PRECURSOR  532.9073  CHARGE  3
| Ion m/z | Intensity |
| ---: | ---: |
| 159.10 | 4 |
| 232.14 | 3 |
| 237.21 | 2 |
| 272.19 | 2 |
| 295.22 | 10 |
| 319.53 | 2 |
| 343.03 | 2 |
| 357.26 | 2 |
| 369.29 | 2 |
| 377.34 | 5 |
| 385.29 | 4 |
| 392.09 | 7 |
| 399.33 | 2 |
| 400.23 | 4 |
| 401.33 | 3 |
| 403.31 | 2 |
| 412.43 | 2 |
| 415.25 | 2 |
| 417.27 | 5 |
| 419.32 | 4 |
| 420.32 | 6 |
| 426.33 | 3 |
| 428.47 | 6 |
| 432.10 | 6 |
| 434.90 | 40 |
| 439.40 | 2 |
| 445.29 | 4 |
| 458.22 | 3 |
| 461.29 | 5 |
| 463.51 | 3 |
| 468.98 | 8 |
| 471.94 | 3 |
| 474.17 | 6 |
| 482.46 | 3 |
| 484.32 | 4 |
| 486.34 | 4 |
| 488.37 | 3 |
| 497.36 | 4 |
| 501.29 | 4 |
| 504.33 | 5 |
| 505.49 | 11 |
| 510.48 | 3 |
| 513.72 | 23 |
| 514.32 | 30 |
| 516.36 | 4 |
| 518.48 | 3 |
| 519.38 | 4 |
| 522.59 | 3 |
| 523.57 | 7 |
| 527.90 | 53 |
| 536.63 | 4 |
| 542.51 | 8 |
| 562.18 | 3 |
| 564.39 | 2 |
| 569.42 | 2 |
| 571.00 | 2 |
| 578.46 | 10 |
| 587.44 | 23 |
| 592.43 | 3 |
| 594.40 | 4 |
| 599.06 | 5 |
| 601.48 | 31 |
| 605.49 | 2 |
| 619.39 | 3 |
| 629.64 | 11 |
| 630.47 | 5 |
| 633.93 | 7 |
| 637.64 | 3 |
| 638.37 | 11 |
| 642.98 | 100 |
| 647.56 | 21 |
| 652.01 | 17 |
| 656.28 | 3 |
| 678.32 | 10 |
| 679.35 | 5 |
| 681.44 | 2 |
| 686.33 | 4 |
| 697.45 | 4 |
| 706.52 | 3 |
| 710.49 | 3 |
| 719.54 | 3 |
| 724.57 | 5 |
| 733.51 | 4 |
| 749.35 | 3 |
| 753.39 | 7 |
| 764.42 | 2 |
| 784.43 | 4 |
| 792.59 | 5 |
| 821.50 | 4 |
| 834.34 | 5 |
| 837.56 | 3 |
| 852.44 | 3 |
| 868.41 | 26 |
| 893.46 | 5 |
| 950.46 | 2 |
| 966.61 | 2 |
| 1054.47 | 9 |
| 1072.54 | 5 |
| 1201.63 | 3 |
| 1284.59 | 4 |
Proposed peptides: {"(+57.02)-RTDAHDDWFTYL": 0.45, "RTD(+57.02)AHDDWFTYL": 0.20, "RTDAH(+57.02)DDWFTYL": 0.05}
Localization is not certain.
Marked peaks for the leading candidate:
ion	m/z
immonium W	159.10
y2	295.22
b7^2	434.90
b4	501.29
b8^2	527.90
b9^2	601.48
b5	638.37
b10-H2O^2	642.98
b10^2	652.01
b6	753.39
b7	868.41
b8	1054.47
b9	1201.63
b10-H2O	1284.59

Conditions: Experimental condition: run type: fraction series; organism: Candidatus Nanohaloarchaeum antarcticus with Halorubrum lacusprofundi (enrichment co-culture); material: cells (whole cell protein extract); extract: SDS-PAGE gel slice, in-gel trypsin digest; fraction: gel slice below 52 kDa. Proteolysis: trypsin. MS used: Orbitrap Fusion Lumos. Fragments were measured at unit resolution, so match them within 0.5 m/z.